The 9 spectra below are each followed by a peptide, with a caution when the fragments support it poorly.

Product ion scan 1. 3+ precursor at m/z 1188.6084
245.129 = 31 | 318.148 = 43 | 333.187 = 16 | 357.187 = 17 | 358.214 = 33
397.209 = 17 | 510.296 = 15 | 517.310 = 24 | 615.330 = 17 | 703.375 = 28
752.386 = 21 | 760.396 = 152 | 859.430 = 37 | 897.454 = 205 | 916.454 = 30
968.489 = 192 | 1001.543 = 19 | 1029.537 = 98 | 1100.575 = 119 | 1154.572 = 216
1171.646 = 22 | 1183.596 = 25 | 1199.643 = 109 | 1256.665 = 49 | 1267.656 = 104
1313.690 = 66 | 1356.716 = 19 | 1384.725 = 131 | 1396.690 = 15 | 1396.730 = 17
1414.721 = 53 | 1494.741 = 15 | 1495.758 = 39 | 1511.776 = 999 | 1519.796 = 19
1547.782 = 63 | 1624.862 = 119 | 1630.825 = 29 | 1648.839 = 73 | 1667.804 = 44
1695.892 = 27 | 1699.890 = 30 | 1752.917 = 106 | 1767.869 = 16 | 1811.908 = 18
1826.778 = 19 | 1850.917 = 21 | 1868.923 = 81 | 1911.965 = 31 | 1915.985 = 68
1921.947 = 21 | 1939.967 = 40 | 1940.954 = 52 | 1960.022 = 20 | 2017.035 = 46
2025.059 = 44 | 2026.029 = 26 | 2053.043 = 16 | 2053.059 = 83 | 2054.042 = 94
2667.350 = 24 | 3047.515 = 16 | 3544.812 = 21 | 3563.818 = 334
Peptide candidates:
1. AERPELYGIAVGGAYTYGALPFLWAHGGELATGR (confidence 0.99)
Monoisotopic mass: 3562.7997 Da | Precursor mass error: +1.0 ppm | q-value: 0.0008
Fragment matches:
245.129	int(PF)
333.187	y3
357.187	b3
358.214	int(LPF)
517.310	y5
615.330	int(PFLWA)
703.375	y7
752.386	int(PFLWAH)
760.396	y8
859.430	b7
897.454	y9
916.454	b8
968.489	y10
1001.543	a9
1029.537	b9
1100.575	b10
1154.572	y11
1171.646	a11
1199.643	b11
1256.665	b12
1267.656	y12
1313.690	b13
1384.725	b14
1414.721	y13
1494.741	y14-NH3
1511.776	y14
1519.796	a15
1547.782	b15
1624.862	y15
1630.825	b16-H2O
1648.839	b16
1695.892	y16
1752.917	y17
1811.908	b17
1850.917	b18-H2O
1868.923	b18
1911.965	a19
1915.985	y18
1921.947	b19-H2O
1939.967	b19
2017.035	y19
2025.059	a20
2053.043	b20
2667.350	b25
3047.515	b29
3563.818	prec

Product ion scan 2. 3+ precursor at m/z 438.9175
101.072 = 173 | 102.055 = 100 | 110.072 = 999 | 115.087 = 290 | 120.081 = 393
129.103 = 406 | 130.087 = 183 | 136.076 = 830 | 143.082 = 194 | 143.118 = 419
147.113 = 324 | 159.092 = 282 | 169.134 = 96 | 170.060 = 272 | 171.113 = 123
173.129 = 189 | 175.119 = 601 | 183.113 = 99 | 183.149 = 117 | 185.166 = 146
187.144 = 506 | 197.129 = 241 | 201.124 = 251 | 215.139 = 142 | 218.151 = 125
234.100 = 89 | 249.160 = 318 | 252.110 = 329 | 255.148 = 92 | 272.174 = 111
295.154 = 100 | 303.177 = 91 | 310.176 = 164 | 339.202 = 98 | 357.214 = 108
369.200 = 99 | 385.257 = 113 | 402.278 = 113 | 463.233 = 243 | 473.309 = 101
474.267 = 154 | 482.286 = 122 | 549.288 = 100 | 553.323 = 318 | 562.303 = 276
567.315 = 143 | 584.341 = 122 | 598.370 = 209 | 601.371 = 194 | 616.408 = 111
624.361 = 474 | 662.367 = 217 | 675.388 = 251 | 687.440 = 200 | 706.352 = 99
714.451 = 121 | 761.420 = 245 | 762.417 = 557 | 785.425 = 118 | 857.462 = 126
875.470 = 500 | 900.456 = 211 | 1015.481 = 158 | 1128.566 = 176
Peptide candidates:
1. AAVGGNSAATLALAK (confidence 0.90)
Monoisotopic mass: 1313.7303 Da | Precursor mass error: +0.3 ppm | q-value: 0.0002
Fragment matches:
115.087	a2
129.103	y1-H2O
130.087	y1-NH3
143.082	b2
147.113	y1
201.124	y2-NH3
218.151	y2
402.278	y4
616.408	y6
687.440	y7

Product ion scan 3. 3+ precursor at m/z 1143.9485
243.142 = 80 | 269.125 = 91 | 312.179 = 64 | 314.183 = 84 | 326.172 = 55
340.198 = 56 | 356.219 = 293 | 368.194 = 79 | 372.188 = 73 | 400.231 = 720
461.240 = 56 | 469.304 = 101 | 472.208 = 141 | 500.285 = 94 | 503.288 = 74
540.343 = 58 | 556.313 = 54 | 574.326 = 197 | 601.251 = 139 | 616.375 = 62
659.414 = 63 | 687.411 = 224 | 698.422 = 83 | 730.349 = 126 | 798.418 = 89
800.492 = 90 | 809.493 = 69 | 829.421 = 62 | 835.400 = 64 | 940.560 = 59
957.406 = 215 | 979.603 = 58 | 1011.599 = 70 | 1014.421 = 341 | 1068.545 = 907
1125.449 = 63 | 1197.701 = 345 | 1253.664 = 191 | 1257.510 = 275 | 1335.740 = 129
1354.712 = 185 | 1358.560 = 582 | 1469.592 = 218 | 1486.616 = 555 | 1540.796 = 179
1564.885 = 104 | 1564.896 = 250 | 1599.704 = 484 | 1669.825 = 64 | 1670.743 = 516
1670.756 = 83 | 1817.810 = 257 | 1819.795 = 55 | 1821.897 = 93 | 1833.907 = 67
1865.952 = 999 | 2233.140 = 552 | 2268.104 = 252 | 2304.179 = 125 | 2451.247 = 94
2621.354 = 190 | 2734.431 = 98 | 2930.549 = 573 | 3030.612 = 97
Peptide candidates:
1. SVAGGKPVLGLFAPGNVPVEWTGKPAAVGGTDPQR (confidence 0.90)
Monoisotopic mass: 3428.8205 Da | Precursor mass error: +0.9 ppm | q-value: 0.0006
Fragment matches:
269.125	int(PGN)
314.183	int(AGGK)
326.172	int(PVE)
340.198	int(GGKP)
368.194	int(PGNV)
372.188	b5
400.231	y3
500.285	b6
730.349	y7
809.493	b9
829.421	y8
979.603	b11
1068.545	y11
1197.701	b13
1253.664	y13
1354.712	y14
1540.796	y15
1564.885	b17
1669.825	y16
1865.952	y18
2233.140	y22
2304.179	y23
2451.247	y24
2621.354	y26
2734.431	y27
2930.549	y29
3030.612	b32

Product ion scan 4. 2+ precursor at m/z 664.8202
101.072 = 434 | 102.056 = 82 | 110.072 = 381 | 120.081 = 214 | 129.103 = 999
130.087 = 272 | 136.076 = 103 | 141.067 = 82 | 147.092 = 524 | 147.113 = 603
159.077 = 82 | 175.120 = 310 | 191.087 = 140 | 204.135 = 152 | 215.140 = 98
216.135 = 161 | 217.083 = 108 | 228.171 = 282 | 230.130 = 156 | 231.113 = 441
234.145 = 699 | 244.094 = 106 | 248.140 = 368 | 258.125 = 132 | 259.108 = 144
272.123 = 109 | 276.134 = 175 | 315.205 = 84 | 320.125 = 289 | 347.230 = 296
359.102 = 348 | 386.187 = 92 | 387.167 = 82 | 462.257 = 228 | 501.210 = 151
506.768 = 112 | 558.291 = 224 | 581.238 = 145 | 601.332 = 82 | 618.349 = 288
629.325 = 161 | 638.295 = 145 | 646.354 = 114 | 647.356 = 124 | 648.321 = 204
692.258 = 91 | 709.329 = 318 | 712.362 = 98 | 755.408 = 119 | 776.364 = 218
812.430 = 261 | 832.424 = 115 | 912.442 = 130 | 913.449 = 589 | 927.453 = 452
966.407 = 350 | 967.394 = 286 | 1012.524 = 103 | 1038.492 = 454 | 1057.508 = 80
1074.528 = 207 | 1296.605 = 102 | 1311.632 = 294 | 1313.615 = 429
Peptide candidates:
1. ADEDHLLETTGK (confidence 0.60)
Fragment matches:
102.056	Imm-E
110.072	Imm-H
129.103	y1-H2O
130.087	y1-NH3
147.113	y1
159.077	a2
204.135	y2
776.364	b7-H2O

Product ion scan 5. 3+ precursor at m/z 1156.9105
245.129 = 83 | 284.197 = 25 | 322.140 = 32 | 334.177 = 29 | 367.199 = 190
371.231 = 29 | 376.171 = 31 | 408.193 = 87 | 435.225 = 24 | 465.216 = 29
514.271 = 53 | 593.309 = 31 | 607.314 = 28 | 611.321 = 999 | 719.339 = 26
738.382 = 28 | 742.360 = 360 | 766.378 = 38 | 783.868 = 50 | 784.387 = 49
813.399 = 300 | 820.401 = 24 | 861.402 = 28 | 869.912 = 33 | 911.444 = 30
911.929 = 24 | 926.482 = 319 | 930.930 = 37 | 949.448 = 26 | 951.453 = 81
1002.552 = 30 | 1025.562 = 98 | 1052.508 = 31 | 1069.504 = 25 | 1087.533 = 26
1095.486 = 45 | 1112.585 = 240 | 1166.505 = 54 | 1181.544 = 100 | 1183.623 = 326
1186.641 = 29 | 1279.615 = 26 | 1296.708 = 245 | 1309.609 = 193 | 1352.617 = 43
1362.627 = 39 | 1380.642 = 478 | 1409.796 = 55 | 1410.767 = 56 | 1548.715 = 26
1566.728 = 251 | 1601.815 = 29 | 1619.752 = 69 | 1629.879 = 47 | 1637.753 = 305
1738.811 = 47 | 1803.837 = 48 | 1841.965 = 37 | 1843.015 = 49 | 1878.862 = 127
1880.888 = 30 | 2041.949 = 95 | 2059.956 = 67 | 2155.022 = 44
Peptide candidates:
1. TIADDLHGQTEQAWATTGYLIASVLAMPFYGK (confidence 0.99)
Monoisotopic mass: 3467.7071 Da | Precursor mass error: +0.7 ppm | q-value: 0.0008
Fragment matches:
245.129	int(PF)
284.197	int(VLA)
322.140	int(TGY)
334.177	int(GYL)
367.199	y3
371.231	int(IASV)
376.171	int(MPF)
408.193	int(PFY)
435.225	int(TGYL)
465.216	int(PFYG)
514.271	y4
611.321	y5
738.382	a7
742.360	y6
766.378	b7
783.868	b14++
813.399	y7
861.402	b16-NH3++
869.912	b16++
911.929	b17-NH3++
926.482	y8
951.453	b9
1025.562	y9
1052.508	b10
1112.585	y10
1181.544	b11
1183.623	y11
1296.708	y12
1309.609	b12
1362.627	b13-H2O
1380.642	b13
1409.796	y13
1548.715	b14-H2O
1566.728	b14
1619.752	b15-H2O
1629.879	y15
1637.753	b15
1738.811	b16
1878.862	b18-H2O
2041.949	b19-H2O
2059.956	b19
2155.022	b20-H2O

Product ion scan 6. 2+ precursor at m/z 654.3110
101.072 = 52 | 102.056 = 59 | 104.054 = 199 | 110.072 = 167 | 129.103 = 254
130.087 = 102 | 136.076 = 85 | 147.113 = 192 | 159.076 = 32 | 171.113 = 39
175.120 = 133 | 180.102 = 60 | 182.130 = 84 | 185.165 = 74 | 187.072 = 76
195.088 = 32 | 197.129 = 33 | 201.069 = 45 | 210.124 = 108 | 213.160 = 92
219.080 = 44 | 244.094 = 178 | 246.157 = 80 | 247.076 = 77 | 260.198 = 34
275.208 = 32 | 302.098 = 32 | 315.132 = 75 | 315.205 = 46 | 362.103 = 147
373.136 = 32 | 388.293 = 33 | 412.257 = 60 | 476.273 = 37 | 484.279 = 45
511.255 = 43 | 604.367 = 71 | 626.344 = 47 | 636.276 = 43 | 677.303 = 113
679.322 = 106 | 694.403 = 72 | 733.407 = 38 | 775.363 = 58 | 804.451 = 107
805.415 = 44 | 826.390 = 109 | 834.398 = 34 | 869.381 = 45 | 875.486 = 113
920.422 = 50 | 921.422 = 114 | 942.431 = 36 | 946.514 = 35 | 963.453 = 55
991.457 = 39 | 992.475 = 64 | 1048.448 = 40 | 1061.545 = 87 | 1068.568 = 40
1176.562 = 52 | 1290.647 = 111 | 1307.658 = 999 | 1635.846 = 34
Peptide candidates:
1. (pyro)-QGEENYKDTLK (confidence 0.90)
Monoisotopic mass: 1306.6041 Da | Precursor mass error: +2.5 ppm | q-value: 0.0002
Fragment matches:
101.072	Imm-Q
102.056	Imm-E
129.103	y1-H2O
130.087	y1-NH3
136.076	Imm-Y
147.113	y1
260.198	y2
476.273	y4
604.367	y5

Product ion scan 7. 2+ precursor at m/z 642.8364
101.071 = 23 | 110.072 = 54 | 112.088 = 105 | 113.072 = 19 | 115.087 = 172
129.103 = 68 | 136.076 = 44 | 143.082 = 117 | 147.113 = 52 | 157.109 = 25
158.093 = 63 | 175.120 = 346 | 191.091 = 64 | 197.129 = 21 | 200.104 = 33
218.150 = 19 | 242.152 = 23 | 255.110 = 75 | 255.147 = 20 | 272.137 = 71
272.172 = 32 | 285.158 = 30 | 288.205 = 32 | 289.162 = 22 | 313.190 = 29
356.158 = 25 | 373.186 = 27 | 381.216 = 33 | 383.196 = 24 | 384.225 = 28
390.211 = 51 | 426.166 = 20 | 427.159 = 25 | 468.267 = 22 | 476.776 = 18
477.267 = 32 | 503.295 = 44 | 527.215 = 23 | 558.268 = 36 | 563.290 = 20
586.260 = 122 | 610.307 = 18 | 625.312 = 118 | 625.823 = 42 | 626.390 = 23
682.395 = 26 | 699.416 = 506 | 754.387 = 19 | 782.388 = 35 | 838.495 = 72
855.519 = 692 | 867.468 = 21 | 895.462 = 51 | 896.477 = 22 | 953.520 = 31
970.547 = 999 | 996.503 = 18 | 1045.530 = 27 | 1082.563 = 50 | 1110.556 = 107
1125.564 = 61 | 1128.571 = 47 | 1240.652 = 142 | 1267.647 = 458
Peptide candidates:
1. AAGDDRPVLTNR (confidence 0.99)
Monoisotopic mass: 1283.6582 Da | Precursor mass error: +0.0 ppm | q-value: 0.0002
Fragment matches:
112.088	Imm-R-NH3
115.087	a2
143.082	b2
157.109	y1-H2O
158.093	y1-NH3
175.120	y1
197.129	int(PV)
200.104	b3
272.137	y2-NH3
289.162	y2
373.186	y3-NH3
390.211	y3
476.776	y8-H2O++
477.267	y8-NH3++
503.295	y4
558.268	a6
563.290	y10-NH3++
586.260	b6
682.395	y6-NH3
699.416	y6
754.387	a8
782.388	b8
838.495	y7-NH3
855.519	y7
867.468	a9
895.462	b9
953.520	y8-NH3
970.547	y8
1082.563	a11
1110.556	b11
1125.564	y10-NH3

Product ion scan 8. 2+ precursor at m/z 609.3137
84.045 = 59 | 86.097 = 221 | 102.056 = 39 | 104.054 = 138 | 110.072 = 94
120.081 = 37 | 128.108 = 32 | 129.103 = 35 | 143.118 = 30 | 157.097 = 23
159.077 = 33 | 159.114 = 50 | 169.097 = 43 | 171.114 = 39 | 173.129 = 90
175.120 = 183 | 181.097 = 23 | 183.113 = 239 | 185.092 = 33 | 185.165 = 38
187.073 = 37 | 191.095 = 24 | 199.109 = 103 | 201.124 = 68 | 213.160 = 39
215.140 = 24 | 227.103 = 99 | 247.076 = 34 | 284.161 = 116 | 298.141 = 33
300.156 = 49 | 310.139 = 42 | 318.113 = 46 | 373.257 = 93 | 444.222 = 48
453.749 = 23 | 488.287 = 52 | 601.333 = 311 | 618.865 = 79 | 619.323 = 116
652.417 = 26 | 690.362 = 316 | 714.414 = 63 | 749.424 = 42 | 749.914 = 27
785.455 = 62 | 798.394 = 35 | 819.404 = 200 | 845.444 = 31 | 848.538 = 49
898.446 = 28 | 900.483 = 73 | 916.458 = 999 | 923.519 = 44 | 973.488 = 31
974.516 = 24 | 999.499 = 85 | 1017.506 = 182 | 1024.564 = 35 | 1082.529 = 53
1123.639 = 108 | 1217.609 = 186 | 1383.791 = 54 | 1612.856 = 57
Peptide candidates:
1. VTTPEAMDVVR (confidence 0.99)
Monoisotopic mass: 1216.6122 Da | Precursor mass error: +0.6 ppm | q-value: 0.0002
Fragment matches:
84.045	Imm-E-H2O
102.056	Imm-E
104.054	Imm-M
171.114	int(TP-CO)
173.129	a2
175.120	y1
181.097	int(TP-H2O)
183.113	b2-H2O
199.109	int(TP)
201.124	b2
227.103	int(PE)
247.076	int(MD)
284.161	b3-H2O
298.141	int(PEA)
300.156	int(TTP)
318.113	int(AMD)
373.257	y3
488.287	y4
619.323	y5
690.362	y6
819.404	y7
898.446	y8-H2O
916.458	y8
999.499	y9-H2O
1017.506	y9

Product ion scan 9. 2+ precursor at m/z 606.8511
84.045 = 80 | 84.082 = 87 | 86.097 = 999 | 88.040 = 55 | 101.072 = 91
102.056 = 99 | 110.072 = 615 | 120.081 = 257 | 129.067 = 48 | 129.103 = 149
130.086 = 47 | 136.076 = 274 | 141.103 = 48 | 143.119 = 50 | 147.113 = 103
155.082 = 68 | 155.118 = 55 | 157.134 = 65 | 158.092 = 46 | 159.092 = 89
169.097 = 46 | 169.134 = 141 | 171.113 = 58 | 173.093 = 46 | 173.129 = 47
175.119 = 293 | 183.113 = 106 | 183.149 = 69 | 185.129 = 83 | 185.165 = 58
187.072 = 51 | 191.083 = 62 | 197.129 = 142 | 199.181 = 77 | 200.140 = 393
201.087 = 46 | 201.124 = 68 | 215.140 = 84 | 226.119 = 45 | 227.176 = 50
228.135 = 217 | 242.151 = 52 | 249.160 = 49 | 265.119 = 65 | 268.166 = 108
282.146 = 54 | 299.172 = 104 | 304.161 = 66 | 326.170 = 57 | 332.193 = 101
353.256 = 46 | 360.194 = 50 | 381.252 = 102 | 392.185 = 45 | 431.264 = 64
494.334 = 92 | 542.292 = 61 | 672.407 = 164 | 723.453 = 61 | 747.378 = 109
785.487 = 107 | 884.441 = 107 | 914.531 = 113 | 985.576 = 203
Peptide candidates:
1. NLAELGALVGQK (confidence 0.99)
Monoisotopic mass: 1211.6874 Da | Precursor mass error: +0.2 ppm | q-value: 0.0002
Fragment matches:
84.045	Imm-E-H2O
84.082	Imm-K-NH3
86.097	Imm-L/I
101.072	Imm-Q
102.056	Imm-E
129.103	y1-H2O
130.086	y1-NH3
147.113	y1
200.140	a2
228.135	b2
242.151	int(LGA)
282.146	b3-NH3
299.172	b3
332.193	y3
431.264	y4
672.407	y7
785.487	y8
914.531	y9
985.576	y10

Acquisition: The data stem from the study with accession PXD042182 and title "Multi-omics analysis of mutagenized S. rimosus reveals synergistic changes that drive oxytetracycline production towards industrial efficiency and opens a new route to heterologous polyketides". The sample was sourced from Streptomyces rimosus subsp. rimosus. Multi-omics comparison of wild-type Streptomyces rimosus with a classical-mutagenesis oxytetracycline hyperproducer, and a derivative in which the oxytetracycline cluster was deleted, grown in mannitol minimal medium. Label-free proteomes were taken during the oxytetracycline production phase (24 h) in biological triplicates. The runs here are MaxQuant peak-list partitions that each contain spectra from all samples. enzyme=trypsin. The data come from Q Exactive HF. Multiply charged fragments may be listed at their singly charged m/z, since the data were charge-deconvoluted.